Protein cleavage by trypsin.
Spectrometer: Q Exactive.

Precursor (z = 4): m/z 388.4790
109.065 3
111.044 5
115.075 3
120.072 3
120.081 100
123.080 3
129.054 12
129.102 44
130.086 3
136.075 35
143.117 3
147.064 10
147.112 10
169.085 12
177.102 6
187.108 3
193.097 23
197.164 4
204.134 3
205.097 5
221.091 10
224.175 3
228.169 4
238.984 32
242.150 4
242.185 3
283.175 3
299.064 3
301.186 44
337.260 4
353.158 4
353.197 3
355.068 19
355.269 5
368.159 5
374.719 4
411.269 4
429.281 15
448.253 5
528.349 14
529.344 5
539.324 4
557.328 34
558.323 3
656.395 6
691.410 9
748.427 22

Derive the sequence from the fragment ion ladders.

The precursor at m/z 388.4790 with charge 4+ has a neutral mass of 1549.887 Da.

y ions: C-terminus first, starting mass water plus a proton (19.018):
y1 147.112: +128.094 = K
y2 204.134: +57.022 = G
y3 301.186: +97.052 = P
y4 429.281: +128.095 = K
y5 528.349: +99.068 = V
y6 691.410: +163.061 = Y
y7 748.427: +57.017 = G
From the last y ion to the intact peptide (MH+): 802.47 = an open gap

Reading the b ions from the N-terminus, with a proton (1.007) as the start:
b2 242.185: +241.178 = a gap consistent with K + L/I
b3 355.269: +113.084 = L/I
b5 557.328: +202.059 = a gap consistent with A + M, or D + S
b6 656.395: +99.067 = V

The complement of y 748.427 lies 147.08 from b 656.395: F

These singly charged ions give only part of the sequence: [gap 241.178]L[gap 202.059]VFGYVKPGK. I and L are not distinguished.

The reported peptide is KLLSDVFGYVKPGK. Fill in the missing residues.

Gap 241.178 -> KL (241.179)
Gap 202.059 -> SD (202.059)
Peptide mass: 1549.887 Da (calculated).

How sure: very strong
Peak annotations:
120.081  imm F
129.102  y1-H2O
130.086  y1-NH3
136.075  imm Y
147.112  y1
177.102  internal FG-CO
187.108  y2-NH3
193.097  internal GY-CO
204.134  y2
205.097  internal FG
221.091  internal GY
224.175  b2-H2O
228.169  internal VK
242.185  b2
283.175  y3-H2O
301.186  y3
337.260  b3-H2O
355.269  b3
368.159  internal FGY
374.719  y7^2+
411.269  y4-H2O
429.281  y4
448.253  y8^2+
528.349  y5
557.328  b5
656.395  b6
691.410  y6
748.427  y7